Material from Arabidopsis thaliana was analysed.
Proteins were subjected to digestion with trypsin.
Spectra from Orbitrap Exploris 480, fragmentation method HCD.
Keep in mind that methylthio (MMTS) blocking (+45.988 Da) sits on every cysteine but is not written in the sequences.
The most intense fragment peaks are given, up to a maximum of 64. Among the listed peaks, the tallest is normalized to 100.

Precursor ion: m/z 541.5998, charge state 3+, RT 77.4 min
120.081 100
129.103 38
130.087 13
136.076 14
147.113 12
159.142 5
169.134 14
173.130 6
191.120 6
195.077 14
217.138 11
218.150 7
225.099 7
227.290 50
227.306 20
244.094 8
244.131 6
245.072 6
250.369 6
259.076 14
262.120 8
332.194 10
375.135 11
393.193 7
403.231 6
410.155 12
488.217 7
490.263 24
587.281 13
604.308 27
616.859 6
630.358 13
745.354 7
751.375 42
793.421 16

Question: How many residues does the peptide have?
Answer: It has 15 residues.

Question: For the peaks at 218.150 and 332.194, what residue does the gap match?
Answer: The gap comes to 114.044. The residue that fits is asparagine (N), residue mass 114.043.

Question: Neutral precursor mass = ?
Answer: Multiplying (m/z − 1.00728) by 3 gives a neutral mass of 1621.778 Da.

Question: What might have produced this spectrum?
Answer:
* IMQDIDGVFNSANAK | 0.99

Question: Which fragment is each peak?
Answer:
120.081: imm F
129.103: y1-18
130.087: y1-17
147.113: y1
217.138: a2
218.150: y2
244.094: internal QD
262.120: internal FN
332.194: y3
375.135: internal MQD
403.231: y4
488.217: b4
490.263: y5
587.281: y6-17
604.308: y6
751.375: y7

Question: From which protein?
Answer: Brefeldin A-inhibited guanine nucleotide-exchange protein 3 (BIG3, Q9LPC5), residues 250 to 264; the same sequence is also encoded elsewhere (other genes: 2).

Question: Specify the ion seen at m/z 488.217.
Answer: Identity of m/z 488.217: b4 - the first 4 residues (IMQD), charge 1+.

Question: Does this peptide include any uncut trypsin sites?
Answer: No.

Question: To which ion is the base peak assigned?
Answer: Ion imm F is the peak at m/z 120.081: the immonium ion of phenylalanine.